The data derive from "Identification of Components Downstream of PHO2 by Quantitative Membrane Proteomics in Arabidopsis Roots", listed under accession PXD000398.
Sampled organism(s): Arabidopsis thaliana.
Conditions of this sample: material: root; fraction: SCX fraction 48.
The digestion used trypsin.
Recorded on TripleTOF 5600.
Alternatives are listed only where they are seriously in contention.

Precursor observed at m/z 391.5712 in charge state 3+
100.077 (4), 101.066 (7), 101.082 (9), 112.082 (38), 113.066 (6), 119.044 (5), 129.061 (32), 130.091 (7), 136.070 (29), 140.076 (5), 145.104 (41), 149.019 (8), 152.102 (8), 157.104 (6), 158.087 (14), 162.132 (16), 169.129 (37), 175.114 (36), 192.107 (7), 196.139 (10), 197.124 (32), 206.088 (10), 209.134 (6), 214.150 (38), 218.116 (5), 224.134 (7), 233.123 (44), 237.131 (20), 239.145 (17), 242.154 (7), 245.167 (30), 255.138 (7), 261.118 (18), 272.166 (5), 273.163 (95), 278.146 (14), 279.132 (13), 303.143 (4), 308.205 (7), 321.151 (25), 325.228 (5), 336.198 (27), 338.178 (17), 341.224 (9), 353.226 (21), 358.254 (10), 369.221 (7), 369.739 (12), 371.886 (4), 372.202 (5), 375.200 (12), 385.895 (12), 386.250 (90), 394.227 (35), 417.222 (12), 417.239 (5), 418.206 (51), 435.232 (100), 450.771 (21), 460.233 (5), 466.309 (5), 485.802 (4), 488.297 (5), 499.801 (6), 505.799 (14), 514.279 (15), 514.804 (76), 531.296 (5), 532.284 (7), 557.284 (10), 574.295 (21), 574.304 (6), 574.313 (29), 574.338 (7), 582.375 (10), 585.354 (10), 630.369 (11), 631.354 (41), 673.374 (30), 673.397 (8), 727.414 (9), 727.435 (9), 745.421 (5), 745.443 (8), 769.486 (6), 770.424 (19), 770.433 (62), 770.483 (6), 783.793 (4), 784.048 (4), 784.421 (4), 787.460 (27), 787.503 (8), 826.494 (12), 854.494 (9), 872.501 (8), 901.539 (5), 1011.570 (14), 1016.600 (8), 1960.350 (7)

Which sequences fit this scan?
* (itraq4)-QIPVRPYR | 99%

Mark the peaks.
218.12 -> y3++ | 245.17 -> a1+ | 273.16 -> b1+ | 321.15 -> y2-NH3+ | 338.18 -> y2+ | 353.23 -> internal PVR | 358.25 -> a2+ | 369.22 -> b2-NH3+ | 369.74 -> b5++ | 385.90 -> prec-NH3+++ | 386.25 -> b2+ | 394.23 -> y6++ | 417.22 -> y3-H2O+ | 418.21 -> y3-NH3+ | 435.23 -> y3+ | 450.77 -> y7++ | 466.31 -> internal IPVR | 499.80 -> b7++ | 574.31 -> y4-NH3+ | 582.38 -> b4+ | 673.37 -> y5-NH3+ | 770.43 -> y6-NH3+ | 787.46 -> y6+